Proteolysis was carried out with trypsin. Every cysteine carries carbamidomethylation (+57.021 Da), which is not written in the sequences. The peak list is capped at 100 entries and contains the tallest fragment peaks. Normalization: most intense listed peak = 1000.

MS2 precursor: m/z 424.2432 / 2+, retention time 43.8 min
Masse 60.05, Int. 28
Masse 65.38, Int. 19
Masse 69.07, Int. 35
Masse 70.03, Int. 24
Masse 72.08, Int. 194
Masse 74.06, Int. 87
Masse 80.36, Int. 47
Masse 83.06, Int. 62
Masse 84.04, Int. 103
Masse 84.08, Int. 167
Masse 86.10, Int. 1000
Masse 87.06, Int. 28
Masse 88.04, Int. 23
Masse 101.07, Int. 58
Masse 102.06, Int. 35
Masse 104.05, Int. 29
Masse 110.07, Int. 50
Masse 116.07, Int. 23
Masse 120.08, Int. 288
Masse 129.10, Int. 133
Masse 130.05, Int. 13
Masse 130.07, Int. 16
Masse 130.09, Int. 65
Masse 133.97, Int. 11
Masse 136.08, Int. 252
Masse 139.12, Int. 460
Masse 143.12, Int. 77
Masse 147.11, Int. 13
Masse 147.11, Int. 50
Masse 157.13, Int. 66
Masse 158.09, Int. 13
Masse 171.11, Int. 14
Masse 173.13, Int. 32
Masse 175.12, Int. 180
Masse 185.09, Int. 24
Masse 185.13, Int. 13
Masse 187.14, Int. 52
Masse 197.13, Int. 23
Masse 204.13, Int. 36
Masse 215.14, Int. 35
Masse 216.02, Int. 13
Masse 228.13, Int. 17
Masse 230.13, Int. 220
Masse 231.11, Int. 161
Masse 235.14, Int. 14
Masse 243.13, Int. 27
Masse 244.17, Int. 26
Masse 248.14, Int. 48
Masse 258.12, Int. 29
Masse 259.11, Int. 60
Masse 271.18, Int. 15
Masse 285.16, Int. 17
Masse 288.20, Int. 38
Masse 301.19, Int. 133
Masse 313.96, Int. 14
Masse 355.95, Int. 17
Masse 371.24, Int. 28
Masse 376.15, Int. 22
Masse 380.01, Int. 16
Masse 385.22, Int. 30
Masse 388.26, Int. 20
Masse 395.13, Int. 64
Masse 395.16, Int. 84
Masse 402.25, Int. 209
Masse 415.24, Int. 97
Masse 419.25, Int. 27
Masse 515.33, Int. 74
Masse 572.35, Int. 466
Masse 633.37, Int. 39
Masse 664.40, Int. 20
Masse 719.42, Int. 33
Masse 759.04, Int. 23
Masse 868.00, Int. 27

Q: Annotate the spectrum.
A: 84.04 is imm. Q-NH3, 86.10 is imm. L/I, 87.06 is imm. N, 101.07 is a1, 120.08 is imm. F, 143.12 is int GL-CO, 158.09 is y1-NH3, 171.11 is int GL, 175.12 is y1, 228.13 is int LN, 248.14 is a2, 258.12 is b2-H2O, 259.11 is b2-NH3, 271.18 is y2-NH3, 285.16 is int GLN, 288.20 is y2, 385.22 is y3-NH3, 402.25 is y3, 415.24 is precursor-H2O^2, 515.33 is y4, 572.35 is y5, 719.42 is y6

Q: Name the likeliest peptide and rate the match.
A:
  QFGLNIR 99%

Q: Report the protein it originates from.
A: Synapse formation protein (G4VSB8), residues 164 to 170.

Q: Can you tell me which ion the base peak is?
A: mz=86.10; ion=imm. L/I; description=the immonium ion of leucine or isoleucine